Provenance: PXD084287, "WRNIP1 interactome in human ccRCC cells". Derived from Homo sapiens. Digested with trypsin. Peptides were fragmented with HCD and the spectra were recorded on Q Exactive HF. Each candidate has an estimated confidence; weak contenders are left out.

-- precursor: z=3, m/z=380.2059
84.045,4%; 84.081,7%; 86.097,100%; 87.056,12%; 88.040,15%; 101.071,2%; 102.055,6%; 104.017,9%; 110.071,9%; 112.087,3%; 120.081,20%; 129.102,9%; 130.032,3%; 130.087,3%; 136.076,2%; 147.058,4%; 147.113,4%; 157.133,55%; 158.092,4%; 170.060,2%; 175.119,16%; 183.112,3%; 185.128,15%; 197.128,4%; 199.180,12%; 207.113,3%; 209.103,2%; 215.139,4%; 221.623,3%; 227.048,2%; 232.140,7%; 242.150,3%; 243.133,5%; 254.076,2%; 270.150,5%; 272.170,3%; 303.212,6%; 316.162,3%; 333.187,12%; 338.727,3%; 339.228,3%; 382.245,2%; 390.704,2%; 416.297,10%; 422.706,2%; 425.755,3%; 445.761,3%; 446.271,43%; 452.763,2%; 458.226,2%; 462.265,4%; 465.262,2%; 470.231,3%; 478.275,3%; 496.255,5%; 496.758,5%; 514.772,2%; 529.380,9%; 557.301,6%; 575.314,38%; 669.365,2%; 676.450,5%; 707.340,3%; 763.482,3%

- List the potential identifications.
  C[Carbamidomethyl]AGSSLFLKR
Confidence: 0.98
Close rivals: none

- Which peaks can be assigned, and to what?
  * 86.10 = immonium L/I
* 120.08 = immonium F
* 175.12 = y1
* 416.30 = y3
* 84.08 = immonium K-NH3
* 303.21 = y2
* 676.45 = y5
* 158.09 = y1-NH3
* 445.76 = y8-NH3²⁺
* 112.09 = immonium R-NH3
* 425.76 = y7²⁺
* 338.73 = y5²⁺
* 763.48 = y6
* 382.25 = y6²⁺

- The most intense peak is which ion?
  Peak m/z 86.097 -> immonium L/I: the immonium ion of leucine or isoleucine.

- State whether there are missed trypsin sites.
  Missed cleavages: 1; C-terminal to K9.